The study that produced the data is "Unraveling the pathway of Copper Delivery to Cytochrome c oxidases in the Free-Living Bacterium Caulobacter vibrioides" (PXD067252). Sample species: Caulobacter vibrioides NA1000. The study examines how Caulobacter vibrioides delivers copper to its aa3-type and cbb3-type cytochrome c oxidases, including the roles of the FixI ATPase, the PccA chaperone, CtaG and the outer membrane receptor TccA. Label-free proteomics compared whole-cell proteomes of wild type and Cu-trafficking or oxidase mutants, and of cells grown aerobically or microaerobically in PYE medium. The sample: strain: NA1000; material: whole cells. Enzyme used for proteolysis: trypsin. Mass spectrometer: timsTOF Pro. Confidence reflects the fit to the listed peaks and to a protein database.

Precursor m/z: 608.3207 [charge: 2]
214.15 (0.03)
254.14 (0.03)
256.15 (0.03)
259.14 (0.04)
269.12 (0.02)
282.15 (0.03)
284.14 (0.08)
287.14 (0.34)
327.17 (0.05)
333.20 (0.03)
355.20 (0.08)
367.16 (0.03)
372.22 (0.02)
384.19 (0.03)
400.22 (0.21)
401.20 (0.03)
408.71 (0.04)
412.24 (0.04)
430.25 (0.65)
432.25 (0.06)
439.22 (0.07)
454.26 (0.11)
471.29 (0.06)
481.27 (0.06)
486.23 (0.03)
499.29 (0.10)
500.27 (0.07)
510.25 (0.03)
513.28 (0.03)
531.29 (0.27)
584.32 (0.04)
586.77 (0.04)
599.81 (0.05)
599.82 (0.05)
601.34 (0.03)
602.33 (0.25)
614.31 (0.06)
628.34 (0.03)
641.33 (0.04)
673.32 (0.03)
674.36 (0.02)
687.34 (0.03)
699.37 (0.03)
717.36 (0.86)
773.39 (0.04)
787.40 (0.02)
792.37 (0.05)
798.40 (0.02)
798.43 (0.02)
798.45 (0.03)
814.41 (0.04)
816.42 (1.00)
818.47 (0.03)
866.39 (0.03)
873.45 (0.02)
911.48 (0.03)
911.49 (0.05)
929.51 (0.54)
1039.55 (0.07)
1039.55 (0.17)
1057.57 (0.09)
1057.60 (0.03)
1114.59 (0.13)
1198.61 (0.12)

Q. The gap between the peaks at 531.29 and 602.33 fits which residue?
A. The observed gap, 71.04, agrees with the residue mass of alanine (A), 71.04.

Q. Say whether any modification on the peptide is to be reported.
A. Nope.

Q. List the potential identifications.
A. TGQLVDATPWK [99%]

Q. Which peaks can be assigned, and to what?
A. 816.42 (y(7)), 717.36 (y(6)), 430.25 (y(3)), 929.51 (y(8)), 287.14 (b(3)), 531.29 (y(4)), 602.33 (y(5)), 400.22 (b(4)), 1039.55 (y(9)-H2O), 1114.59 (y(10)), 499.29 (b(5)), 1057.57 (y(9)), 284.14 (int. PW), 471.29 (a(5)), 614.31 (b(6)), 911.49 (y(8)-H2O), 599.81 (precursor-NH3++), 412.24 (y(3)-H2O), 584.32 (y(5)-H2O), 259.14 (a(3)), 408.71 (y(7)++), 513.28 (y(4)-H2O), 256.15 (int. PW-CO), 333.20 (y(2)), 269.12 (b(3)-H2O), 372.22 (a(4)), 798.40 (y(7)-H2O)